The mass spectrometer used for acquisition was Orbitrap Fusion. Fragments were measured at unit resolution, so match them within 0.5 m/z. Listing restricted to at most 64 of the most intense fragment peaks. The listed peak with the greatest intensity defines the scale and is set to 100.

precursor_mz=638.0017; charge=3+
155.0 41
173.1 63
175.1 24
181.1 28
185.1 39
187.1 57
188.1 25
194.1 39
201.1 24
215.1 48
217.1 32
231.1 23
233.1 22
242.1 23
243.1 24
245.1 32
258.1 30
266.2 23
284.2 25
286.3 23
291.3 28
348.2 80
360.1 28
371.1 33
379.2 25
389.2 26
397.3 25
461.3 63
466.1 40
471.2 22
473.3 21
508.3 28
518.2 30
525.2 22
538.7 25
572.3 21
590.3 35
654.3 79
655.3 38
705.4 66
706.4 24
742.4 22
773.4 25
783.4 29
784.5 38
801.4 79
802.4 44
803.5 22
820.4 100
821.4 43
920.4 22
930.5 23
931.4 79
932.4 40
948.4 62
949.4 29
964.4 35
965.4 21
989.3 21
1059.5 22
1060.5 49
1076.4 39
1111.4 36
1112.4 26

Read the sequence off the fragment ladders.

For the precursor at m/z 638.0017 in charge state 3+, the neutral mass is 1910.983 Da.

In the y series, reading runs from the C-terminus and begins at water plus a proton (19.018):
y? 155.0: +136.0 = an open gap
y? 291.3: +136.3 = an open gap
y? 348.2: +56.9 = G
y? 461.3: +113.1 = L/I
y? 590.3: +129.0 = E
y? 705.4: +115.1 = D
y? 820.4: +115.0 = D
y? 948.4: +128.0 = K/Q
y? 1111.4: +163.0 = Y
MH+ exceeds the last y ion by 800.6, corresponding to an open gap

Take a proton (1.007) as the start and read the b series from the N-terminus:
b2 284.2: +283.2 = possibly P + W (order not shown)
b3 397.3: +113.1 = L/I
b4 525.2: +127.9 = K/Q
b5 654.3: +129.1 = E
b6 801.4: +147.1 = F
b7 964.4: +163.0 = Y

These singly charged ions give only part of the sequence: <gap 283.2>L(K/Q)EFY(K/Q)DDELG<gap 136.3><gap 136.0>. Leu and Ile weigh the same, so both are written L.

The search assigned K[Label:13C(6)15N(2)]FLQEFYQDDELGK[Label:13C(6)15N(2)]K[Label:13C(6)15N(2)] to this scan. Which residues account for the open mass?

K[Label:13C(6)15N(2)]F weighs 283.178, for the gap of 283.2.
K[Label:13C(6)15N(2)] weighs 136.109, for the gap of 136.3.
K[Label:13C(6)15N(2)] weighs 136.109, for the gap of 136.0.
The whole peptide comes to 1910.984 Da, against 1910.983 measured.

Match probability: 99%
Peak labels: y(1) 155.0 | y(2) 291.3 | y(3) 348.2 | y(4) 461.3 | y(4) 2+ 231.1 | y(5) 590.3 | y(6) 705.4 | y(7) 820.4 | y(8) 948.4 | y(9) 1111.4 | y(9) 3+ 371.1 | b(2) 284.2 | b(3) 397.3 | b(4) 525.2 | b(5) 654.3 | b(6) 801.4 | b(7) 964.4 | y(5)-H2O 572.3 | b(2)-H2O 266.2 | b(3)-H2O 379.2 | b(4)-NH3 508.3 | a(6) 773.4 | b(6)-H2O or b(12) 2+ 783.4 | b(5) M+1 655.3 | y(6) M+1 706.4 | b(6) M+1 802.4 | y(7) M+1 821.4 | y(8) M+1 949.4 | b(7) M+1 965.4 | y(9) M+1 1112.4